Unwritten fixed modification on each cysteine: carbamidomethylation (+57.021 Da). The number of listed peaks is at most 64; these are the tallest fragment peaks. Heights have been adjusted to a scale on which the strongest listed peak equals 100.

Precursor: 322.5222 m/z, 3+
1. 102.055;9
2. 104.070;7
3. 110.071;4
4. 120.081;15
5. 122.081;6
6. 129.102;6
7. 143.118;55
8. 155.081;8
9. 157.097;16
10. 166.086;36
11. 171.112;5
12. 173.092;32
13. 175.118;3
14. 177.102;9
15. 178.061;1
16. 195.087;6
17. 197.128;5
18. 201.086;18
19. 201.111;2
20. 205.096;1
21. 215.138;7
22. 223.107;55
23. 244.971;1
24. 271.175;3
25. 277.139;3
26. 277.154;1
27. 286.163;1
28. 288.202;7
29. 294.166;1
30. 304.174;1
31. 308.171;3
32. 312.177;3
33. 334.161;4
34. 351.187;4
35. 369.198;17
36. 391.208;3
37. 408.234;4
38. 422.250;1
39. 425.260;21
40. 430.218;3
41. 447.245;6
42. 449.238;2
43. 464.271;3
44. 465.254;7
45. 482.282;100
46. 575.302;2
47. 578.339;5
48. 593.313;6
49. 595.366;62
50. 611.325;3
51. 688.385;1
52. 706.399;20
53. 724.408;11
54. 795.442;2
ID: GLAELGHRL
Match confidence: 0.99
Mods: none; Formula: C42H72N14O12; Explained intensity: 62%; Bonds covered: 6 of 8; Precursor neutral mass: 964.545 Da
Peak identities:
102.055,immonium E
110.071,immonium H
143.118,a2+
171.112,b2+
173.092,AE-CO internal
195.087,GH internal
201.086,AE internal
271.175,y2-NH3+
288.202,y2+
294.166,HR internal
308.171,LGH internal
351.187,GHR internal
408.234,y3-NH3+
425.260,y3+
464.271,y4-H2O+
465.254,y4-NH3+
482.282,y4+
578.339,y5-NH3+
595.366,y5+
706.399,y6-H2O+
724.408,y6+
795.442,y7+

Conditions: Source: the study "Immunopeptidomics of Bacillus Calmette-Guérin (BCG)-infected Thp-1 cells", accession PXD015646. Conditions of this sample: organism: Homo sapiens infected with Mycobacterium bovis BCG; strain: THP-1; material: macrophage-like cells (PMA-differentiated); treatment: infection with BCG-GFP; extract: HLA class I-bound peptides (W6/32 immunoprecipitation); fraction: pooled odd HPLC fractions. No protease digestion was performed before the peptides were measured. The instrument used was Orbitrap Fusion Lumos.